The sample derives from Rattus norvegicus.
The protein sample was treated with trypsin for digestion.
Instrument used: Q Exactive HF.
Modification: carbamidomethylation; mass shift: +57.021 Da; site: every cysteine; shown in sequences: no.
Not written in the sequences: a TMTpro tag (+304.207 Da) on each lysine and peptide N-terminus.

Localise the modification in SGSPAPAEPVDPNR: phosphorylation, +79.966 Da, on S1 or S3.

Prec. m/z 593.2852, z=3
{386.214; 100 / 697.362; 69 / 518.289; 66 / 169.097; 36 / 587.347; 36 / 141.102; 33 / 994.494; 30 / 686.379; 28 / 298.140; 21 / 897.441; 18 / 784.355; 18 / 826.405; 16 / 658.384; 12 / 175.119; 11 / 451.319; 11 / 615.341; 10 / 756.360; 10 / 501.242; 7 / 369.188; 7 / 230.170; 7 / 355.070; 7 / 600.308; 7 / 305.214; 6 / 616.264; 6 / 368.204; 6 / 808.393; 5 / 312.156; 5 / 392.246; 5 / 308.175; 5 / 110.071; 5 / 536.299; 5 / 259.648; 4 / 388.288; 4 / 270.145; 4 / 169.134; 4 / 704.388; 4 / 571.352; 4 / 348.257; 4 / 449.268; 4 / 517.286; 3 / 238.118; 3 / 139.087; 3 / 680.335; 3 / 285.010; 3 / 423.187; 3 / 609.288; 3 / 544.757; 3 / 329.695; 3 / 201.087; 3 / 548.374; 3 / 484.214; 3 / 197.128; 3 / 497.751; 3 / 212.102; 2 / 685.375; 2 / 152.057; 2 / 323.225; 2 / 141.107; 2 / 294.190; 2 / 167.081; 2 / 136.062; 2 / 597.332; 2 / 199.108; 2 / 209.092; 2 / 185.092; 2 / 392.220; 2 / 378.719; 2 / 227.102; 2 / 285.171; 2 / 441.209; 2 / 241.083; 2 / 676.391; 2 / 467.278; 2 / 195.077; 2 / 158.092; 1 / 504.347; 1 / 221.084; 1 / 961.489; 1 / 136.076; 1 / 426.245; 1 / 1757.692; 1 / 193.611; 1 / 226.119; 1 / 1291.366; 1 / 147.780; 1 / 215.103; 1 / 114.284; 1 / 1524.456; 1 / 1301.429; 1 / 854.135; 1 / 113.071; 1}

The modification sits at S3, so the peptide is SGS(+79.97)PAPAEPVDPNR. Take b1 at 392.246 and b2 at 449.268: this evidence fits S3 and not S1.

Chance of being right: 99%
Fragment annotation: 175.119 -> y1 +R, 386.214 -> y3 +PN, 193.611 -> y3²⁺, 501.242 -> y4 +D, 600.308 -> y5 +V, 697.362 -> y6 +P, 826.405 -> y7 +E, 897.441 -> y8 +A, 994.494 -> y9 +P, 497.751 -> y9²⁺, 392.246 -> b1 +S, 449.268 -> b2 +G, 616.264 -> b3 +S(+79.97), 784.355 -> b5 +PA, 158.092 -> y1-NH3, 368.204 -> y3-H2O, 369.188 -> y3-NH3, 484.214 -> y4-NH3, 680.335 -> y6-NH3, 808.393 -> y7-H2O, 518.289 -> b3-H3PO4, 615.341 -> b4-H3PO4, 686.379 -> b5-H3PO4, 756.360 -> a5, 141.102 -> internal PA-CO, 169.097 -> internal PA, 169.134 -> internal PV-CO, 197.128 -> internal PV, 199.108 -> internal EP-CO, 201.087 -> internal AE, 209.092 -> internal EP-H2O, 212.102 -> internal PN, 215.103 -> internal VD, 227.102 -> internal EP, 298.140 -> internal PAE, 312.156 -> internal PVD, 609.288 -> internal PAEPVD, 305.214 -> tag ion